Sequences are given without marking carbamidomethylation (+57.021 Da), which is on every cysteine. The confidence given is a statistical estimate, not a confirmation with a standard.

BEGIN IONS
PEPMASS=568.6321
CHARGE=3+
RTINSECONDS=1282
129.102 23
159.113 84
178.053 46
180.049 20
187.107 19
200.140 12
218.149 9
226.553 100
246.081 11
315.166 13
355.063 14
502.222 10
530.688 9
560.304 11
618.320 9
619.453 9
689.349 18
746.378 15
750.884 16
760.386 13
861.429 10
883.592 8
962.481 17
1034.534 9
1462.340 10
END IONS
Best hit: SVQVEKATTAEEVNAK, 99%
Modifications: none
Elemental formula: C71H122N20O28
Explained intensity: 48%
Cleavages seen: 8 of 15
Source protein: Glyceraldehyde-3-phosphate dehydrogenase (SAMN02745226_01588, A0A1M7T5U4)
Organism: Fervidobacterium gondwanense
Observed mass: 1702.874 Da
Specificity: one end was not made by the enzyme
Stretches of unproven order: S1-V2, V4-A7, E12-N14, A15-K16
Annotation: 129.102 (y1-H2O) | 159.113 (a2) | 187.107 (b2) | 200.140 (y2-H2O) | 218.149 (y2) | 315.166 (b3) | 560.304 (y5) | 689.349 (y6) | 750.884 (y14-NH3++) | 760.386 (y7) | 861.429 (y8) | 962.481 (y9)

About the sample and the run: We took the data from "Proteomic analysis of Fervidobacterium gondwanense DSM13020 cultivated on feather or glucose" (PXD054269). Organism(s): Fervidobacterium gondwanense DSM 13020. Conditions of this sample: strain: DSM 13020; genome: CP126501. The protease here was trypsin. Acquired on Orbitrap Exploris 480.